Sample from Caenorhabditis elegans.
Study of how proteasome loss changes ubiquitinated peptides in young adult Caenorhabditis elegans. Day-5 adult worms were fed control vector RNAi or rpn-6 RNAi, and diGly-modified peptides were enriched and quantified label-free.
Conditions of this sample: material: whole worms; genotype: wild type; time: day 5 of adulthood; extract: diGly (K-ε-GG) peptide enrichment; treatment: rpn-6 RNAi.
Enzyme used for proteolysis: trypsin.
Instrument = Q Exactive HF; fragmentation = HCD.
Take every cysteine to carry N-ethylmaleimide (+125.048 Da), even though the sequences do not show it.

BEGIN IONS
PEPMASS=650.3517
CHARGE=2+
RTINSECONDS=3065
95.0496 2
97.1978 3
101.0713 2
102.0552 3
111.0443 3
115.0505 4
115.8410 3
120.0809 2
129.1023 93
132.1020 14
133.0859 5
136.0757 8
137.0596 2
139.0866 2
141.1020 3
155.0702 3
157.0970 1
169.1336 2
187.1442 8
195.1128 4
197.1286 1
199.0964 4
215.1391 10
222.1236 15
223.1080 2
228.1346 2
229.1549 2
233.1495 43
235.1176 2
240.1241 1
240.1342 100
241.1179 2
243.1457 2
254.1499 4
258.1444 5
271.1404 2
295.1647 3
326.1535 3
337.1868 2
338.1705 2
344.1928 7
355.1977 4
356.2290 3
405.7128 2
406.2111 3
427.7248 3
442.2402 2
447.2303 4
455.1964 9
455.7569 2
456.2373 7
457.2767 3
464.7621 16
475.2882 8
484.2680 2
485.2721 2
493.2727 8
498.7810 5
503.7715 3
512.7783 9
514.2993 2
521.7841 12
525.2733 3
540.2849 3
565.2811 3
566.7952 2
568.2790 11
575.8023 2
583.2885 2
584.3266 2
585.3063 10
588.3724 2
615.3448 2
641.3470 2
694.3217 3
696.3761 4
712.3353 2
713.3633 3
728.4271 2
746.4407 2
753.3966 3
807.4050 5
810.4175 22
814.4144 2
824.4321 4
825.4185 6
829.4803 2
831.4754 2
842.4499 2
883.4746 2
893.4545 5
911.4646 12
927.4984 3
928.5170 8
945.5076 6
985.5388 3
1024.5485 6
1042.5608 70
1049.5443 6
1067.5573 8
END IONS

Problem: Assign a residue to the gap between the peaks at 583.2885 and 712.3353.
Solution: A gap of 129.0468 fits glutamate (E), residue mass 129.0426.

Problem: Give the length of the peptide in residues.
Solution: It has 10 residues.

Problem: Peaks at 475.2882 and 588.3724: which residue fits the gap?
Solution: The residue matching the gap of 113.0842 is leucine or isoleucine (L/I), residue mass 113.0841.

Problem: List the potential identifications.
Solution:
- EKPPMELK[+114.0429]TL - almost certain

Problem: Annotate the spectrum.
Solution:
132.10  y1
233.15  y2
475.29  y3
588.37  y4
945.51  y7
1042.56  y8
521.78  y8²⁺
258.14  b2
355.20  b3
583.29  b5
712.34  b6
825.42  b7
1067.56  b8
215.14  y2-H2O
457.28  y3-H2O
927.50  y7-H2O
1024.55  y8-H2O
512.78  y8-H2O²⁺
240.13  b2-H2O
241.12  b2-NH3
337.19  b3-H2O
338.17  b3-NH3
565.28  b5-H2O
694.32  b6-H2O
807.41  b7-H2O
1049.54  b8-H2O
525.27  b8-H2O²⁺
575.80  b9-H2O²⁺
102.06  a1
641.35  prec-H2O²⁺
195.11  internal-PP
326.15  internal-PPM
344.19  internal-K[+114.0429]T
356.23  internal-LK[+114.0429]
455.20  internal-PPME
485.27  internal-ELK[+114.0429]
568.28  internal-PPMEL
713.36  internal-PMELK[+114.0429]
810.42  internal-PPMELK[+114.0429]
814.41  internal-PMELK[+114.0429]T

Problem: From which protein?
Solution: RING-type domain-containing protein (CELE_F43C11.7, Q9U5C1), residues 273 to 282.

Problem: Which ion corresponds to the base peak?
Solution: The peak at m/z 240.1342 is the ion b2-H2O, which here means the first 2 residues (EK), charge 1+ after loss of water.

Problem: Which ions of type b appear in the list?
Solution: b2, b3, b5, b6, b7 and b8.